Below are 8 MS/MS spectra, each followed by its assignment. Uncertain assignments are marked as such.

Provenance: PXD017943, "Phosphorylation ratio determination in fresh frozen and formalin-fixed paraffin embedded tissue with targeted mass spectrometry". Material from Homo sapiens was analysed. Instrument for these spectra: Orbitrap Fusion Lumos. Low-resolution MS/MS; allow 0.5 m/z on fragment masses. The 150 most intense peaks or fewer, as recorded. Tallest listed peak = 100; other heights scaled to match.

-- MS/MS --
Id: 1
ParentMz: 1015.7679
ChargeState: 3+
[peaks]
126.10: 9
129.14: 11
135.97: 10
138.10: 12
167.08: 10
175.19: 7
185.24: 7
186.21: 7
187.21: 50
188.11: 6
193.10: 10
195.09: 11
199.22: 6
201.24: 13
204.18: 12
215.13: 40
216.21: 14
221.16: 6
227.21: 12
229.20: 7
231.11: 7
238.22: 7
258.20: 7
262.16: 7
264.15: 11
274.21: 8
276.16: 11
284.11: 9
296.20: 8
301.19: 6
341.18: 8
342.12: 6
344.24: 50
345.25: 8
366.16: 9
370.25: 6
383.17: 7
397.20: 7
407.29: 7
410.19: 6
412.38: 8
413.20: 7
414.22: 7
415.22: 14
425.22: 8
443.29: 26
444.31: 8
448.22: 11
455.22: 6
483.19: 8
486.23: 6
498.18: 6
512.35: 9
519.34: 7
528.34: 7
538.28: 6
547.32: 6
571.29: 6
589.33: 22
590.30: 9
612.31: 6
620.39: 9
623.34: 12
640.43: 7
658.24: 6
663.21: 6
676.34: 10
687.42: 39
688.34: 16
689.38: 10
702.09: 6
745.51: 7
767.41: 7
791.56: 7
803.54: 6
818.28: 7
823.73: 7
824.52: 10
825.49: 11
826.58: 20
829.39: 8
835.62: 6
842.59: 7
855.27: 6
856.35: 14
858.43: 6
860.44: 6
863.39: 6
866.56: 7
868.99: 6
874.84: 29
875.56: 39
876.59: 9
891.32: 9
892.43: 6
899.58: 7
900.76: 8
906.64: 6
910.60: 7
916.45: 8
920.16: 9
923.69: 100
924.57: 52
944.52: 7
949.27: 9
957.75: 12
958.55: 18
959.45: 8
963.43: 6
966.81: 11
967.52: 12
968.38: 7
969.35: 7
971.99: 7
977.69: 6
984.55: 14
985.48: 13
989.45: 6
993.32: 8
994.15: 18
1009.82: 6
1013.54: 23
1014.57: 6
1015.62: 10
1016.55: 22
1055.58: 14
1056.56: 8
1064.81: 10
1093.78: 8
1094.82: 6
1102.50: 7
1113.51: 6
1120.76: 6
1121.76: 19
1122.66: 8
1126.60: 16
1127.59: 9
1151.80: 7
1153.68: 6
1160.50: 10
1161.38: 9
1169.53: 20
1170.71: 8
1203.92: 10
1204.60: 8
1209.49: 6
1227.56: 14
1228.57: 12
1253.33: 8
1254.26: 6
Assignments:
- 175.19: y1 +R
- 262.16: y2 +S
- 448.22: y3 +W
- 519.34: y4 +A
- 687.42: y6 +PA
- 344.24: y6 2+
- 824.52: y7 +H
- 984.55: y8 +C(cam)
- 1055.58: y9 +A
- 1126.60: y10 +A
- 620.39: y11 2+ +L
- 826.58: y15 2+
- 874.84: y16 2+ +P
- 923.69: y17 2+ +P
- 856.35: y25 3+
- 221.16: b2 +GY
- 891.32: b10
- 967.52: y8-NH3
- 1064.81: y21-H3PO4 2+
- 1121.76: y23-H3PO4 2+
- 193.10: a2
- 135.97: Imm-Y
- 892.43: b10 isotope
- 968.38: y8-NH3 isotope
- 1056.56: y9 isotope
- 1127.59: y10 isotope
First choice: GYDSGPEGGAAAS(ph)PPPDAELAAC(cam)HPAAWSR (confidence 0.99)

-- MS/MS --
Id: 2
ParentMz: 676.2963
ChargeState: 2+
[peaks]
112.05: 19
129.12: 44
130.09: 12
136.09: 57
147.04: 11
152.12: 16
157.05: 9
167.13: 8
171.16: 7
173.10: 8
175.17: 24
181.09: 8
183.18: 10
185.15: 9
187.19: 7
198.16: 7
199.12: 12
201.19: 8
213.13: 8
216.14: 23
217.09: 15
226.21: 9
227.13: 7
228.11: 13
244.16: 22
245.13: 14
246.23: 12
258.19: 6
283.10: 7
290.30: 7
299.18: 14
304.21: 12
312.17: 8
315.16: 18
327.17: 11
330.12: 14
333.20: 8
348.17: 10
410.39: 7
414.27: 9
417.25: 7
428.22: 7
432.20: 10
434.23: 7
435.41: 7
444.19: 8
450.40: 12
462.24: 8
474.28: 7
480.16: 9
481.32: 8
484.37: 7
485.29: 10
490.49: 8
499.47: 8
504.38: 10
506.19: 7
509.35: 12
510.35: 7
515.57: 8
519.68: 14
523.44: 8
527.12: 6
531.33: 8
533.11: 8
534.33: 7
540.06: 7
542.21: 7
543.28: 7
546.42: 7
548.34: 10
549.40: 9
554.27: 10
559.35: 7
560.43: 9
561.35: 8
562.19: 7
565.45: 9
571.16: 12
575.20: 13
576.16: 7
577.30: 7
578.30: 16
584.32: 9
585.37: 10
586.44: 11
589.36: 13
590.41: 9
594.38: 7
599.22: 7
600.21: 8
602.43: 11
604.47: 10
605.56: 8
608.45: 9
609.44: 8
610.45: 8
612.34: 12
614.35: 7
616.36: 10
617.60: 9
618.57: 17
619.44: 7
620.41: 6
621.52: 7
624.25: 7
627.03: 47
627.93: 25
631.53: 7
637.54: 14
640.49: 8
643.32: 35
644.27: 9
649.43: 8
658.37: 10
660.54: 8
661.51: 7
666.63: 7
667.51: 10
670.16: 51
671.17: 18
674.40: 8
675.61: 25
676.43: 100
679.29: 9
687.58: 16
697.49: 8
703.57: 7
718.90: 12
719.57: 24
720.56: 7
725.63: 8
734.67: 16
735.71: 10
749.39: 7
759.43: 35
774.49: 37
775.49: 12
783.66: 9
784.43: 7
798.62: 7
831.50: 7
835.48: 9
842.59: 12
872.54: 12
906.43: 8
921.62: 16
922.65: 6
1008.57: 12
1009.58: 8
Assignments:
- 333.20: b4
- 480.16: b5 +F
- 414.27: y4-H3PO4
- 485.29: y5-H3PO4
- 774.49: y8-H3PO4
- 462.24: b5-H2O
- 147.04: a2
- 157.05: b2-H2O or y1-H2O
- 175.17: y1 or b2
- 228.11: b3-H2O or y2-H2O
- 315.16: b4-H2O or y3-H3PO4
- 921.62: y9-H3PO4 or b10-H2O
- 1008.57: y10-H3PO4 or b11-H3PO4
- 627.03: p-H3PO4 2+
- 667.51: p-H2O 2+
- 775.49: y8-H3PO4 isotope
First choice: SSASFSTTAVS(ph)AR (confidence 0.60); or SSASFST(ph)TAVSAR (confidence 0.15); or SSASFSTT(ph)AVSAR (confidence 0.10); or SSASFS(ph)TTAVSAR (confidence 0.05)
The peaks do not settle the modification site.

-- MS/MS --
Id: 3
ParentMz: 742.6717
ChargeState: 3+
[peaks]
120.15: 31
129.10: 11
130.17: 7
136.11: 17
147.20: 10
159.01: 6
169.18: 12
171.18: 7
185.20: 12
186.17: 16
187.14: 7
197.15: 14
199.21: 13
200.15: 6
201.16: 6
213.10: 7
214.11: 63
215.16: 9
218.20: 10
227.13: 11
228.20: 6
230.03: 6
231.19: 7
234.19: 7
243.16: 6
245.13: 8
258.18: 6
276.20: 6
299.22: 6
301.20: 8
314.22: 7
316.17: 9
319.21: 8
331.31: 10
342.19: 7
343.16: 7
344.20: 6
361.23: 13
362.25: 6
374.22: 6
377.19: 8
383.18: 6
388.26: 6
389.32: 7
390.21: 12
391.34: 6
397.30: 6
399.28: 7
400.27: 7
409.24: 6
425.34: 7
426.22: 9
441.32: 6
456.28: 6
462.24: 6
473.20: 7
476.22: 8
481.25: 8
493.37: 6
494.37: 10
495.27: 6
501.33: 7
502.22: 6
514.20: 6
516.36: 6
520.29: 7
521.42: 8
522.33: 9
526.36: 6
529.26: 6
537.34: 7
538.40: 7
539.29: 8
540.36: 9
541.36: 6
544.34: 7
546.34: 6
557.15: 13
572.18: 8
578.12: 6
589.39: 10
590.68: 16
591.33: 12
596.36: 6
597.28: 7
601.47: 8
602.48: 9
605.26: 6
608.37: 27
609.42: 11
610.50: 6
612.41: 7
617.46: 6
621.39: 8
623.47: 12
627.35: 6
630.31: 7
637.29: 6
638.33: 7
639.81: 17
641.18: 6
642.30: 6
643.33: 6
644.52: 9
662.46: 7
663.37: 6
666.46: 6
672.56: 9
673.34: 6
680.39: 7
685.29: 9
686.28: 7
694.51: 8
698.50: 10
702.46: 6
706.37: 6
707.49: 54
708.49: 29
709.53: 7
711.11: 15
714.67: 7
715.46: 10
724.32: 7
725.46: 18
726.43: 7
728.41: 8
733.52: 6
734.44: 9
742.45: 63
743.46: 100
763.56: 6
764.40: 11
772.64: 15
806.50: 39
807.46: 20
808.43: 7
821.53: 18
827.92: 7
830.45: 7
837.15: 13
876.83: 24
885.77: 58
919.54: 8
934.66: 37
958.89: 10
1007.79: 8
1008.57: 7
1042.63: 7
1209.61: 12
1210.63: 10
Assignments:
- 147.20: y1 +K
- 218.20: y2 +A
- 331.31: y3 +I
- 494.37: y4 +Y
- 608.37: y5 +N
- 707.49: y6 +V
- 806.50: y7 +V
- 919.54: y8 +L
- 319.21: b3 +FGN
- 390.21: b4 +A
- 537.34: b5 +F
- 638.33: b6 +T
- 120.15: Imm-F
- 136.11: Imm-Y
- 609.42: y5 isotope
- 708.49: y6 isotope
- 807.46: y7 isotope
First choice: FGNAFTEEDS(ph)ELVVNYIAK (confidence 0.90); or FGNAFT(ph)EEDSELVVNYIAK (confidence 0.10)
The peaks do not settle the modification site.

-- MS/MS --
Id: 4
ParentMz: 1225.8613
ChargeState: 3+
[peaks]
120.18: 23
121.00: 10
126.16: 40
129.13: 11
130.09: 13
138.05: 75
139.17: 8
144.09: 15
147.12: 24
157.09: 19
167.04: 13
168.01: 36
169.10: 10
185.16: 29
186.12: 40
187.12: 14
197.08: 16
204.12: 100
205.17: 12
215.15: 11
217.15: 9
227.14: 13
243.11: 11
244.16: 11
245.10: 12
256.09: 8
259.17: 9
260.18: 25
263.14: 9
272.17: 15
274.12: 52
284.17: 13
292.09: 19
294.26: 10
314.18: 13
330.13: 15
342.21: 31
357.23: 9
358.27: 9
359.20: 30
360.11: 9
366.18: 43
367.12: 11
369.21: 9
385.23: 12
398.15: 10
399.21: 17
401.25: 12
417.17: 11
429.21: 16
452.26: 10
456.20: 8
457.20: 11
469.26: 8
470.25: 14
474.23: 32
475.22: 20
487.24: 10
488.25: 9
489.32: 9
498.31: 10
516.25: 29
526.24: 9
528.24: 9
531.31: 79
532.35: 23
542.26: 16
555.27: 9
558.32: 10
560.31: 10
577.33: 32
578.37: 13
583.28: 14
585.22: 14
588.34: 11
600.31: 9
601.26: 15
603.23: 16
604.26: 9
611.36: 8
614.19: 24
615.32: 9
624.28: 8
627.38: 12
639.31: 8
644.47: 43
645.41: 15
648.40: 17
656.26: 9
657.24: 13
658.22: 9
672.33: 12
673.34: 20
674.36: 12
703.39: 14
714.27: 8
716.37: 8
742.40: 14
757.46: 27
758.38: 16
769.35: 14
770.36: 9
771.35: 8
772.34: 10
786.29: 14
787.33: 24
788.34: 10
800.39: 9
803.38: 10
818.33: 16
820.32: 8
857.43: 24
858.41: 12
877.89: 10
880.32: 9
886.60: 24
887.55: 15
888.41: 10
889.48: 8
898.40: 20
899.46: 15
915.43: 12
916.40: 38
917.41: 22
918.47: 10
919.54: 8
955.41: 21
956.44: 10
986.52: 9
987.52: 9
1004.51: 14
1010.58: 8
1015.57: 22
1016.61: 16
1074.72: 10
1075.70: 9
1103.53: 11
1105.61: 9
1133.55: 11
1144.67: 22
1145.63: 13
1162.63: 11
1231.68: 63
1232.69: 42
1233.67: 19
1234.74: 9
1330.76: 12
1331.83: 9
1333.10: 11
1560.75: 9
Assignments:
- 147.12: y1 +K
- 260.18: y2 +L
- 359.20: y3 +V
- 474.23: y4 +D
- 531.31: y5 +G
- 644.47: y6 +L
- 757.46: y7 +L
- 1015.57: y9 +EE
- 1144.67: y10 +E
- 1231.68: y11 +S
- 1330.76: y12 +V
- 1560.75: y14 +DD
- 1074.72: y19 2+
- 185.16: b2 +AL
- 314.18: b3 +E
- 600.31: b6 +NGD
- 786.29: b8 +AD
- 915.43: b9 +E
- 877.89: b16 2+
- 129.13: y1-H2O
- 130.09: y1-NH3
- 342.21: y3-NH3
- 627.38: y6-NH3
- 583.28: b6-NH3
- 769.35: b8-NH3
- 157.09: a2
- 886.60: y8 or b17-H3PO4 2+
- 120.18: Imm-F
- 360.11: y3 isotope
- 532.35: y5 isotope
- 645.41: y6 isotope
- 758.38: y7 isotope
- 1016.61: y9 isotope
- 1145.63: y10 isotope
- 1232.69: y11 isotope
- 1331.83: y12 isotope
First choice: ALENGDADEPSFS(ph)DPEDFVDDVSEEELLGDVLK (confidence 0.50); or ALENGDADEPS(ph)FSDPEDFVDDVSEEELLGDVLK (confidence 0.45)
The peaks do not settle the modification site.

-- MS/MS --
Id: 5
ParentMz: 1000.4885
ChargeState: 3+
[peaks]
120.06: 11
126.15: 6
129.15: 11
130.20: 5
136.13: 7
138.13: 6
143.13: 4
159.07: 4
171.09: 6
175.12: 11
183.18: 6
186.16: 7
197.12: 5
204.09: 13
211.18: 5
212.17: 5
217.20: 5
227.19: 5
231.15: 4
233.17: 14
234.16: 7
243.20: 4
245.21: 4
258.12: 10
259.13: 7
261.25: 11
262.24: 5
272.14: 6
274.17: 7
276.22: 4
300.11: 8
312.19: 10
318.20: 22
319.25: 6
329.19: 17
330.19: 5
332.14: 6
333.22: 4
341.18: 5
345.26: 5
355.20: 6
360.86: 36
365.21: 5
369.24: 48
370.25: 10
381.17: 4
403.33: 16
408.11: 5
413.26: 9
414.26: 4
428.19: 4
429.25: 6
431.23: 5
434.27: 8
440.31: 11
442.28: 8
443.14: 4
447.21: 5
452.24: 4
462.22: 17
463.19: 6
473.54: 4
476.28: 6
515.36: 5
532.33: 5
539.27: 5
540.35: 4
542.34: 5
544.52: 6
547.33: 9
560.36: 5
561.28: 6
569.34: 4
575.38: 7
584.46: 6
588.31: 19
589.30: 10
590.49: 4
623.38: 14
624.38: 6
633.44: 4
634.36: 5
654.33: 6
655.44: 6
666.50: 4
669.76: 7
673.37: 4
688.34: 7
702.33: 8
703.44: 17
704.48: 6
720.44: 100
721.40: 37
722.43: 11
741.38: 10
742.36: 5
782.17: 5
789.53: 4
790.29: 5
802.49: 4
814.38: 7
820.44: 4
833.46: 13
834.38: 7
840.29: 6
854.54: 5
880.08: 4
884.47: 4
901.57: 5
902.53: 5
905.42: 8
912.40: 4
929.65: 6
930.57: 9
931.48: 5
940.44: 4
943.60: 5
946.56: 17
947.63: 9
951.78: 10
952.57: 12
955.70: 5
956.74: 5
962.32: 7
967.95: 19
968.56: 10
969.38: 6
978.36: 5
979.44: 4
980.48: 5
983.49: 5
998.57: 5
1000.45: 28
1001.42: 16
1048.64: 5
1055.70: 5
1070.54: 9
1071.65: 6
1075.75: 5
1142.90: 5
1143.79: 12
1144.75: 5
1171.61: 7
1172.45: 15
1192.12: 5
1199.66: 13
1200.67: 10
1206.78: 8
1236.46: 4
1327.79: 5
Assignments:
- 175.12: y1 +R
- 312.19: y2 +H
- 413.26: y3 +T
- 623.38: y5 +PL
- 720.44: y6 +P
- 360.86: y6 2+
- 833.46: y7 +L
- 946.56: y8 +L
- 1143.79: y23 2+
- 1192.12: y24 2+ +P
- 261.25: b2 +LF
- 318.20: b3 +G
- 431.23: b4 +L
- 560.36: b5 +E
- 702.33: y6-H2O
- 703.44: y6-NH3
- 243.20: b2-H2O
- 542.34: b5-H2O
- 233.17: a2
- 403.33: a4
- 967.95: p-H3PO4 3+
- 120.06: Imm-F
- 624.38: y5 isotope
- 704.48: y6-NH3 isotope
- 721.40: y6 isotope
- 834.38: y7 isotope
- 947.63: y8 isotope
First choice: LFGLEGPGSASSAGGGLS(ph)PSDELLPPLTHR (confidence 0.75); or LFGLEGPGSASSAGGGLSPS(ph)DELLPPLTHR (confidence 0.15)
The peaks do not settle the modification site.

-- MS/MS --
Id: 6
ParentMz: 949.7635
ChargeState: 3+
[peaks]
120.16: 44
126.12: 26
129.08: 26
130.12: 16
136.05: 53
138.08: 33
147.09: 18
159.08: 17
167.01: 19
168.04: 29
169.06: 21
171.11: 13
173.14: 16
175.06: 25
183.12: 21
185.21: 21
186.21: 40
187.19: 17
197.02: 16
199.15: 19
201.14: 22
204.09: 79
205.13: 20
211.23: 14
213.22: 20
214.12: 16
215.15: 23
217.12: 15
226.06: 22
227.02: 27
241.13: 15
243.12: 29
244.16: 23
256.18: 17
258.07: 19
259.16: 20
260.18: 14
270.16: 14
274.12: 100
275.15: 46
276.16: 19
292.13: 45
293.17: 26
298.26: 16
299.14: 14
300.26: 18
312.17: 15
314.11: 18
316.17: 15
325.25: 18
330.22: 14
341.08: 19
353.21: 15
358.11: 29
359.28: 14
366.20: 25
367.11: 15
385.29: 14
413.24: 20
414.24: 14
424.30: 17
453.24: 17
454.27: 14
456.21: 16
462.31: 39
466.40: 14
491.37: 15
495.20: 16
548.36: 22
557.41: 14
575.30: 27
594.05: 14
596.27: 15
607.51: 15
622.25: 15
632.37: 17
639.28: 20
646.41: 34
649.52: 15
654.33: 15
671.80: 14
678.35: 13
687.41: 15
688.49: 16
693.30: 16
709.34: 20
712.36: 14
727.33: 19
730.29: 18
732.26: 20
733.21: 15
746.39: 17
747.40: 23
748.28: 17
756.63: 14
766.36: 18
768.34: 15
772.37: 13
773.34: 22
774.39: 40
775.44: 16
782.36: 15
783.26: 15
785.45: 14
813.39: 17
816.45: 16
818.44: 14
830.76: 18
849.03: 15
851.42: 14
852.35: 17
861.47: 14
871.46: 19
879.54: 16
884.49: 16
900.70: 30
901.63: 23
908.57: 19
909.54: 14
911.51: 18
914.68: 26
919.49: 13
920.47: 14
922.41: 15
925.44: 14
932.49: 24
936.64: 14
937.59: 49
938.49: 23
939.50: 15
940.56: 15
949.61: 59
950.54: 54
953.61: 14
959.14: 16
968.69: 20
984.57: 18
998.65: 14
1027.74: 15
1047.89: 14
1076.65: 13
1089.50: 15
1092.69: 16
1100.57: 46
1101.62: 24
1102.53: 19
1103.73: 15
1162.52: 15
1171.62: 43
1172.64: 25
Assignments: -
First choice: none found

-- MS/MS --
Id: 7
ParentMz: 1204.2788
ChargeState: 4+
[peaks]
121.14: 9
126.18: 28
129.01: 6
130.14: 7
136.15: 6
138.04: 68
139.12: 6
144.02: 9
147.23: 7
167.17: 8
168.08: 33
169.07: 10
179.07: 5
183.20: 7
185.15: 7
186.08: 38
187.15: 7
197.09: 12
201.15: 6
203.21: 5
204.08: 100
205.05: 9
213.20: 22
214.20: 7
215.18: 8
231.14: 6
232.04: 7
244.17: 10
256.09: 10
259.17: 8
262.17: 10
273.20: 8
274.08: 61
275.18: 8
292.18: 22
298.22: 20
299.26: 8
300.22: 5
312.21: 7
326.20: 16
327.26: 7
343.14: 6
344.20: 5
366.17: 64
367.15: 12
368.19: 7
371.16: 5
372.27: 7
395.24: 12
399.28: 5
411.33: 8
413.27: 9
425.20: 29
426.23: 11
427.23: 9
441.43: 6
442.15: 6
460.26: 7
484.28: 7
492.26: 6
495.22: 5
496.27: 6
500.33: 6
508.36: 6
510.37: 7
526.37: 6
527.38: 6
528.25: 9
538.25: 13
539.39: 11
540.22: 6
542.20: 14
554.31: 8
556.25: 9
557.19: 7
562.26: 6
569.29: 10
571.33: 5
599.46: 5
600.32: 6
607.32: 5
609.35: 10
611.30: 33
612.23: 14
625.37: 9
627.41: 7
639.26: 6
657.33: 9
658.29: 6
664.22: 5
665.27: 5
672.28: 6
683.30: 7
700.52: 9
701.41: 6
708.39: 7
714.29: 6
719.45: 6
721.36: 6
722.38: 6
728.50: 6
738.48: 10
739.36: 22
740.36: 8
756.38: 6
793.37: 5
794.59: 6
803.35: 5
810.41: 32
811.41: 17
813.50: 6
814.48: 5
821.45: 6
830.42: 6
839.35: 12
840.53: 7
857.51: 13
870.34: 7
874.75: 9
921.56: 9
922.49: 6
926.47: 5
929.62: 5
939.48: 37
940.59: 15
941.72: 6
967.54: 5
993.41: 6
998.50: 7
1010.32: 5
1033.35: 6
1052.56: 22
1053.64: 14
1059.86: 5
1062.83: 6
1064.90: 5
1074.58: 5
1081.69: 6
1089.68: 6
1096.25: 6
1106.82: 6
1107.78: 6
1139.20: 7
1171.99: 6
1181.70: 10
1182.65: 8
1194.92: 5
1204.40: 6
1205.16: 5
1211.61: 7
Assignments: -
First choice: no peptide assigned

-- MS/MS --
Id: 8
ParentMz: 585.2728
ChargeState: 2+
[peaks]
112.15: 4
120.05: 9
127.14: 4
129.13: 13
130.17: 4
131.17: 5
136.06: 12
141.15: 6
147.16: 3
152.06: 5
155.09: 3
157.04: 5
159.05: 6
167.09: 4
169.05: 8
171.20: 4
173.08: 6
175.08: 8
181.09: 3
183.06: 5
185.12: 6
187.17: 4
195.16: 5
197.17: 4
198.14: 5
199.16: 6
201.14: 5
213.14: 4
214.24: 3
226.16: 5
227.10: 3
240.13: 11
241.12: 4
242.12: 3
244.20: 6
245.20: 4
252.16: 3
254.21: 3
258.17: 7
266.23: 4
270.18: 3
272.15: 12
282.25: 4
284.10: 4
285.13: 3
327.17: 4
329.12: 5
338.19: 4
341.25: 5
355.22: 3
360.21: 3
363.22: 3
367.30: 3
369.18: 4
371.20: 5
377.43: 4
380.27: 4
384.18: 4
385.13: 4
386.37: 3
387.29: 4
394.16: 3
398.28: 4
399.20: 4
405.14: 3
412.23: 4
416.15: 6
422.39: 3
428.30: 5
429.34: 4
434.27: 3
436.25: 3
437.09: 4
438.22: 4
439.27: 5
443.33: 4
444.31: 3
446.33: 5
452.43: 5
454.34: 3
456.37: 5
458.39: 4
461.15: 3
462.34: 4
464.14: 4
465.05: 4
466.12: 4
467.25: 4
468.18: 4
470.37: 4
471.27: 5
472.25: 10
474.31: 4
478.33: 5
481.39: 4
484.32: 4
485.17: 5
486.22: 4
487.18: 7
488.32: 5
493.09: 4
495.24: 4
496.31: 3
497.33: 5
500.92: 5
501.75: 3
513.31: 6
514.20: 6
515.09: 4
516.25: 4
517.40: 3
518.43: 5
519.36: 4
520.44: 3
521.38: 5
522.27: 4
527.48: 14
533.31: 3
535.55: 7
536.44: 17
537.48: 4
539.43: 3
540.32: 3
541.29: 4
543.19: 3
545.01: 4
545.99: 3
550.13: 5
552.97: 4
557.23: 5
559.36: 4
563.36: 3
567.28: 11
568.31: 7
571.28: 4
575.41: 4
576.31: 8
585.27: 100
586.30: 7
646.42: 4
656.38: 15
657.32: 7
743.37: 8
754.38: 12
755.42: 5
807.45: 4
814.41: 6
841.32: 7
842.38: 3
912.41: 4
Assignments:
- 175.08: y1 +R
- 272.15: y2 +P
- 439.27: y3 +S(ph)
- 657.32: y5 +AF
- 754.38: y6 +P
- 841.32: y7 +S
- 912.41: y8 +A
- 258.17: b3 +GSL
- 416.15: b5 +AS
- 513.31: b6 +P
- 254.21: y2-H2O
- 341.25: y3-H3PO4
- 559.36: y5-H3PO4
- 656.38: y6-H3PO4
- 743.37: y7-H3PO4
- 814.41: y8-H3PO4
- 240.13: b3-H2O
- 495.24: b6-H2O
- 536.44: p-H3PO4 2+
- 576.31: p-H2O 2+
- 120.05: Imm-F
- 755.42: y6 isotope
- 842.38: y7 isotope
First choice: GSLASPAFS(ph)PR (confidence 0.99)